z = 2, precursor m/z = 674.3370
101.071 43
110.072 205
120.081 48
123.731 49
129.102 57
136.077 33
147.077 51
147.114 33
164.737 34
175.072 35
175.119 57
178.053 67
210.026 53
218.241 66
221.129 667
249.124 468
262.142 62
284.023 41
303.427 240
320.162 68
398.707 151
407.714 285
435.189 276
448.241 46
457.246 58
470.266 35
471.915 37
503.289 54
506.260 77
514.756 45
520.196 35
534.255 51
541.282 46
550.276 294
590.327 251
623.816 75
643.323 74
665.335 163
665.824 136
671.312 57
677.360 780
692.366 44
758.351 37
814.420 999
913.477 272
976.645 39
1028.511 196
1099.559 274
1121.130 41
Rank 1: TFADVHSSGLASR, firm, 99%
PTMs: none
Monoisotopic mass: 1346.6579 Da
Precursor error: +1.2 ppm
Matched intensity: 86%
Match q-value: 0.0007
From protein: Uncharacterized protein (Dvir\GJ10887, B4M473)
Residues: 94-106
Neutral mass: 1346.659 Da
Order taken from the database: G9-S12
Peak labels:
  110.072 imm H
  120.081 imm F
  147.077 internal SS-CO
  175.072 internal SS
  175.119 y1+
  221.129 a2+
  249.124 b2+
  320.162 b3+
  398.707 y8-H2O++
  407.714 y8++
  435.189 b4+
  448.241 y9-H2O++
  457.246 y9++
  503.289 y5+
  506.260 a5+
  514.756 y10++
  534.255 b5+
  541.282 y11-H2O++
  550.276 y11++
  590.327 y6+
  623.816 y12++
  643.323 a6+
  665.335 parent-H2O++
  665.824 parent-NH3++
  671.312 b6+
  677.360 y7+
  758.351 b7+
  814.420 y8+
  913.477 y9+
  1028.511 y10+
  1099.559 y11+

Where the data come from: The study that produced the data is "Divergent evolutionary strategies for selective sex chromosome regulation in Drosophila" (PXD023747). The sample was prepared from Drosophila virilis. Conditions of this sample: treatment: FLAG pull-down of MSL2vir-FLAG; extract: anti-FLAG affinity purification, on-bead tryptic digest. Cleaved with trypsin. Fragmentation was carried out by HCD, with Q Exactive HF as the instrument.